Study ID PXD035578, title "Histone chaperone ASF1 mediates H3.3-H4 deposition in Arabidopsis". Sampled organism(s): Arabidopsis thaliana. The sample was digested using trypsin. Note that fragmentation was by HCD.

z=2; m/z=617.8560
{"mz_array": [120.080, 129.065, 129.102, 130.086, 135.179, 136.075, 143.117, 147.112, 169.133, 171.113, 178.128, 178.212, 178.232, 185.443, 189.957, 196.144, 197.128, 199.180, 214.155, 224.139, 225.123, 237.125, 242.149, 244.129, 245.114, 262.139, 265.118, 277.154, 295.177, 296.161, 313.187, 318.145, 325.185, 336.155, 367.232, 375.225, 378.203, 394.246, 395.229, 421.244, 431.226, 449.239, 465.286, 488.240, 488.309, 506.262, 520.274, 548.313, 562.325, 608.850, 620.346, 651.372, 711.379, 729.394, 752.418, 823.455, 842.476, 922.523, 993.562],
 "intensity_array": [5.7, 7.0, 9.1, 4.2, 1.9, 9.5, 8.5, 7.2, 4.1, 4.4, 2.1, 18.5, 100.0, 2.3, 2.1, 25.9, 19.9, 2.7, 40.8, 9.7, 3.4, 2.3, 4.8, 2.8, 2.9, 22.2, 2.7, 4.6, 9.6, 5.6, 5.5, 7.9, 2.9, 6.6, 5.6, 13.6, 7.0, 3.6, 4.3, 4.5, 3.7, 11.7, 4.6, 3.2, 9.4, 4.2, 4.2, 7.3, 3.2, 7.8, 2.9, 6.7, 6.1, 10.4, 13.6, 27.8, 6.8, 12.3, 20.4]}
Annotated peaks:
129.10: y1-18
130.09: y1-17
136.08: imm. Y
143.12: internal AV-28
147.11: y1
171.11: internal AV
214.16: a2
224.14: b2-18
225.12: b2-17
237.13: internal TY-28
242.15: b2
244.13: y2-18
245.11: y2-17
262.14: y2
265.12: internal TY
277.15: internal YL
295.18: b3-18
296.16: b3-17
313.19: b3
318.15: internal ATY-18
336.16: internal ATY
375.23: y3
378.20: internal TYL
394.25: b4-18
395.23: b4-17
449.24: internal ATYL
465.29: b5-18
488.31: y4
608.85: prec-18^2+
651.37: y5
729.39: b7-18
752.42: y6
823.46: y7
842.48: b8-18
922.52: y8
993.56: y9
Proposed peptide: QIAVATYLIDK, probability 99%
Mass error: +0.5 ppm | Backbone bonds with an ion: 9 of 10 | Neutral mass: 1233.697 Da | Order not shown by the fragments: Q1-I2